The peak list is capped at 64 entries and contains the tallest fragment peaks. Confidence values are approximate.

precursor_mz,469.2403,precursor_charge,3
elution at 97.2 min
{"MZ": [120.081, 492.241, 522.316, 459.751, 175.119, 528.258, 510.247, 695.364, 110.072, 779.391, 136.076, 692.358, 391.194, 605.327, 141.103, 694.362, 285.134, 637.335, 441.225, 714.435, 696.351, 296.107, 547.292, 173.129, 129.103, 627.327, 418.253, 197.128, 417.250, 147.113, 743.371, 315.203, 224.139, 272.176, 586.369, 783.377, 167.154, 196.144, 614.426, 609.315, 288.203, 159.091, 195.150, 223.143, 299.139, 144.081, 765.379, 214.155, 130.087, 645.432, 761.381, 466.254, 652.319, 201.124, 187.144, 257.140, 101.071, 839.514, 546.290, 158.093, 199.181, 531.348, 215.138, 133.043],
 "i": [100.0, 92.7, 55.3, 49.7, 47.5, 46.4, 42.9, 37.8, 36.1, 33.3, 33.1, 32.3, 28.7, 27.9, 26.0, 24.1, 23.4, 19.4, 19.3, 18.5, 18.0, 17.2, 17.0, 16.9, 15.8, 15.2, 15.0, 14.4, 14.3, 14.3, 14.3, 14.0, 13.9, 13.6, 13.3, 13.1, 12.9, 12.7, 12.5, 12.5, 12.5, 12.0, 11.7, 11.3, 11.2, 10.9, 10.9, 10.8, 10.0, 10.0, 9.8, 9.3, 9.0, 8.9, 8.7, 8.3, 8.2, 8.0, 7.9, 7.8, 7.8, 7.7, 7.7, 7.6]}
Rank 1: HFGVSVSSLTSER
Estimated probability: 0.99
Molecular formula: C60H96N18O21
Calculated mass: 1404.6997 Da
Explained intensity: 51%
Cleavages seen: 9 of 12
Protein's organism: Gallus gallus
Explained peaks: 175.12 (y(1)+) | 391.19 (y(3)+) | 492.24 (y(4)+) | 605.33 (y(5)+) | 692.36 (y(6)+) | 779.39 (y(7)+) | 285.13 (b(2)+) | 441.23 (b(4)+) | 528.26 (b(5)+) | 627.33 (b(6)+) | 158.09 (y(1)-NH3+) | 761.38 (y(7)-H2O+) | 510.25 (b(5)-H2O+) | 609.32 (b(6)-H2O+) | 696.35 (b(7)-H2O+) | 783.38 (b(8)-H2O+) | 257.14 (a(2)+) | 173.13 (internal SL-CO) | 187.14 (internal LT-CO) | 197.13 (internal LT-H2O) | 201.12 (internal SL) | 215.14 (internal LT) | 110.07 (immonium H) | 120.08 (immonium F)

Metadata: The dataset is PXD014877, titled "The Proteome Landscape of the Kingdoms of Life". Conditions of this sample: organism: Gallus gallus; fraction: high-pH fraction 7. The protease here was trypsin. MS/MS on Q Exactive, fragmentation by HCD.